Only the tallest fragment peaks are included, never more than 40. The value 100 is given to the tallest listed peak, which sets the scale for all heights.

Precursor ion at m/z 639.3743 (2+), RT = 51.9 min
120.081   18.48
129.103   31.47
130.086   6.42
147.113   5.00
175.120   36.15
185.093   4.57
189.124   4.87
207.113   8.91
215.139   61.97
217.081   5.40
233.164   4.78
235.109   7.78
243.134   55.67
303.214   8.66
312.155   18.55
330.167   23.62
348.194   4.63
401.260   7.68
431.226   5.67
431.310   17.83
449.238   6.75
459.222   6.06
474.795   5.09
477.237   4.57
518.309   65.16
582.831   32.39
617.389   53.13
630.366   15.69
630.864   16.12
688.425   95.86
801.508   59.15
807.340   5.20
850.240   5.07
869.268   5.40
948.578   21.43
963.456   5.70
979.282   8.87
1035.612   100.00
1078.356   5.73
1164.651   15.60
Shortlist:
- LESFLAWKKR [very high, 99%]
Modified residues: none
Formula: C61H96N16O14
Protein match: Zinc finger CCCH domain-containing protein 15 (ZC3H15, Q8WU90)
Residues: 252-261
Protein's organism: Homo sapiens
Residues the ladder does not order: none
Labelled peaks:
1035.61  y8
688.43  y5
518.31  y8(2+)
215.14  a2
801.51  y6
243.13  b2
617.39  y4
175.12  y1
582.83  y9(2+)
330.17  b3
948.58  y7
312.16  b3-18
120.08  imm F
431.31  y3
630.86  parent-17(2+)
630.37  parent-18(2+)
1164.65  y9
207.11  SF-28 internal
303.21  y2
235.11  SF internal
401.26  y6(2+)
449.24  a4
459.22  b4-18
217.08  ES internal
474.80  y7(2+)
348.19  SFL internal
477.24  b4

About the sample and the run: The sample was taken from Homo sapiens. Acquired with HCD fragmentation.